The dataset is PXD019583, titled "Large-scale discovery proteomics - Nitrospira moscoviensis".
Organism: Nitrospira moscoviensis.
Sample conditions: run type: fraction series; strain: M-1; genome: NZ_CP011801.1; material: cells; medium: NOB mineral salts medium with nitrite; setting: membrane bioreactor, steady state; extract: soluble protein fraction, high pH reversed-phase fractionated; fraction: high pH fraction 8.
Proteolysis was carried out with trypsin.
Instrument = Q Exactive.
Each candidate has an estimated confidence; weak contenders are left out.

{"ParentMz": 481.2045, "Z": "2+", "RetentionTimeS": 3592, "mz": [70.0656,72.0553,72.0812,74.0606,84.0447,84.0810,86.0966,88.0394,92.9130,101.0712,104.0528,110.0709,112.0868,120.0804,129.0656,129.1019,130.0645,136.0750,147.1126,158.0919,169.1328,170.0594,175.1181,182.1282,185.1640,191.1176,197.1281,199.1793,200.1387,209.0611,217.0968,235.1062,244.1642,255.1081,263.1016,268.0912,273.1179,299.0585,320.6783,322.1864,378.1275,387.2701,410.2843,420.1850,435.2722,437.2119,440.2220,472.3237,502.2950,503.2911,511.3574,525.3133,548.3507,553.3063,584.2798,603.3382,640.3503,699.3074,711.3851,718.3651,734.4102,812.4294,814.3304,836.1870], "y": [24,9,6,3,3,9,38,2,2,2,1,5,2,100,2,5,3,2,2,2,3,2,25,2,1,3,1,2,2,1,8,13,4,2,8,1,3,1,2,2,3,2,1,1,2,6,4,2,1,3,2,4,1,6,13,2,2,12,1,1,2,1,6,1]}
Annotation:
* 88.0394 = D immonium
* 112.0868 = R-17 immonium
* 120.0804 = F immonium
* 158.0919 = y1-17
* 175.1181 = y1
* 235.1062 = a2
* 263.1016 = b2
* 273.1179 = y2-17
* 378.1275 = b3
* 420.1850 = y3-17
* 437.2119 = y3
* 584.2798 = y4
* 699.3074 = y5
* 814.3304 = y6
Leading candidate: FDDFFDR
Estimated confidence: 99%
Lower-ranked matches: nothing close
PTMs: none; Molecular formula: C45H56N10O14; Theoretical neutral mass: 960.3977 Da; Error: -3.4 ppm; Share of listed intensity explained: 50%; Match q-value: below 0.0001; From protein: Haloacid dehalogenase, subfamily IA (NITMOv2_2468, A0A0K2GD49); Species: Nitrospira moscoviensis; Residues the ladder does not order: F5-D6